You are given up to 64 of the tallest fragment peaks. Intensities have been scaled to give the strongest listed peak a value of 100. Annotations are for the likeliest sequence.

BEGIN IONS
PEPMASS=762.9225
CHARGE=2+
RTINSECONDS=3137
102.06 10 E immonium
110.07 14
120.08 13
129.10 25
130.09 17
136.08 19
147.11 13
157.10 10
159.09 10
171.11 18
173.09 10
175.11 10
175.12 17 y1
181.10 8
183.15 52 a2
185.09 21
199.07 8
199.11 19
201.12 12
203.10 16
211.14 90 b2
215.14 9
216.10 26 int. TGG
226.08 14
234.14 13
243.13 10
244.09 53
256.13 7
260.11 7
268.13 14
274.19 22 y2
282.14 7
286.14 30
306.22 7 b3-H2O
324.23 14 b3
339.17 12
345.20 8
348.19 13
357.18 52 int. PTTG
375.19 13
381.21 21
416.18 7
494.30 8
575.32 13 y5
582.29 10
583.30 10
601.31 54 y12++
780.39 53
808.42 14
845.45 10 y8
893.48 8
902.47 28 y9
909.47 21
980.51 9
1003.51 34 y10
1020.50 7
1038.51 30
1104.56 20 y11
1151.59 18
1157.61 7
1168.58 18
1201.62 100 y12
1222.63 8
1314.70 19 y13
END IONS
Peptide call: LPLPTTGGNVTAEVR
How sure: 99%
Alternatives: none
PTMs: none | Formula: C66H113N19O22 | Calculated mass: 1523.8308 Da | Error: -0.2 ppm | Bond coverage: 9 of 14 | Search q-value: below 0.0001 | Source protein: Filamin-A (cher, Q9VEN1) | Location: 1358-1372 | Order taken from the database: L1-P2, G8-V10, T11-E13

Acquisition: The sample originates from Drosophila melanogaster. Proteolysis was carried out with trypsin. The fragmentation method was HCD, and the measurements were made on Q Exactive.